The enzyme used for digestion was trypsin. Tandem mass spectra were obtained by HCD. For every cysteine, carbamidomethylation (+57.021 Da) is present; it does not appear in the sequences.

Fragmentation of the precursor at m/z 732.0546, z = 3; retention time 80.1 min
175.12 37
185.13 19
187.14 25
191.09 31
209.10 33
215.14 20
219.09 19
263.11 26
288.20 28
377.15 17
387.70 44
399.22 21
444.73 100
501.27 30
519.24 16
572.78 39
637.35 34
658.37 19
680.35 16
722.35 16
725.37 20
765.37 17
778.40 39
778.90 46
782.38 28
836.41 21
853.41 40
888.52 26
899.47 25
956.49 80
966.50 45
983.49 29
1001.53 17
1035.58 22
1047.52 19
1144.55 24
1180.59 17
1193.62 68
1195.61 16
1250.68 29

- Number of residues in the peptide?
  The peptide has 19 residues.

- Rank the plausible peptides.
  HAFPLAHNLPLFAFVNEEK
Estimated probability: 99%
Competing matches: n/a

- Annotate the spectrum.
  - 519.24: y4
- 765.37: y6
- 836.41: y7
- 983.49: y8
- 1193.62: y10
- 209.10: b2
- 637.35: b6
- 387.70: b7^2+
- 444.73: b8^2+
- 1001.53: b9
- 501.27: b9^2+
- 191.09: b2-H2O

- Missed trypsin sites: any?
  No missed sites.

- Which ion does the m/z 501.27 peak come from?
  m/z 501.27 represents b9^2+, namely the first 9 residues (HAFPLAHNL), charge 2+.